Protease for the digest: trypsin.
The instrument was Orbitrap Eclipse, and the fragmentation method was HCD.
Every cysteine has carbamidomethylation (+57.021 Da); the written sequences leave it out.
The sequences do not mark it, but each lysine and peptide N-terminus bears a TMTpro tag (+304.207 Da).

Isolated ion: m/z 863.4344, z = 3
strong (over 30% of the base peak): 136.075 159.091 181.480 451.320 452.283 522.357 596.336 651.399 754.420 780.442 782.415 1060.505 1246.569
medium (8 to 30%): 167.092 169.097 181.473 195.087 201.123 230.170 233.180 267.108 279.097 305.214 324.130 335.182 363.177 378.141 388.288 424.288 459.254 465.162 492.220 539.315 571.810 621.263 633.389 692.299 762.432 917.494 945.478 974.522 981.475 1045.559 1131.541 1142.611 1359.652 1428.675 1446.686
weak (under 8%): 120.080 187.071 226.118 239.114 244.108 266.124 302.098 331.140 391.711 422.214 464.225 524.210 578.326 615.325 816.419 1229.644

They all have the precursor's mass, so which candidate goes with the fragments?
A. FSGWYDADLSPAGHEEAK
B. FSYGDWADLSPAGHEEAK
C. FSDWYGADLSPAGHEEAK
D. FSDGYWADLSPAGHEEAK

FSGWYDADLSPAGHEEAK, choice A. Ion matches (b and y): 22 for A, 19 for B, 19 for C and 19 for D.

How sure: 0.99
Identified fragments: 120.08 imm(F); 136.08 imm(Y); 159.09 imm(W); 167.09 int GH-CO; 169.10 int PA; 187.07 int DA; 195.09 int GH; 201.12 int LS; 226.12 int PAG; 239.11 int HE-CO; 244.11 int GW; 266.12 int AGH; 267.11 int HE; 279.10 int YD; 302.10 int DAD; 305.21 cleaved tag; 324.13 int GHE; 331.14 int SGW; 363.18 int PAGH; 424.29 a1; 451.32 y1; 452.28 b1; 459.25 y5 2+; 465.16 int YDAD; 492.22 int PAGHE; 522.36 y2; 539.32 b2; 571.81 y8 2+; 578.33 b3-H2O; 596.34 b3; 615.33 y9 2+; 621.26 int PAGHEE; 633.39 y3-H2O; 651.40 y3; 754.42 a4; 762.43 y4-H2O; 780.44 y4; 782.42 b4; 917.49 y5; 945.48 b5; 974.52 y6; 1045.56 y7; 1060.51 b6; 1131.54 b7; 1142.61 y8; 1229.64 y9; 1246.57 b8; 1359.65 b9; 1428.68 b10-H2O; 1446.69 b10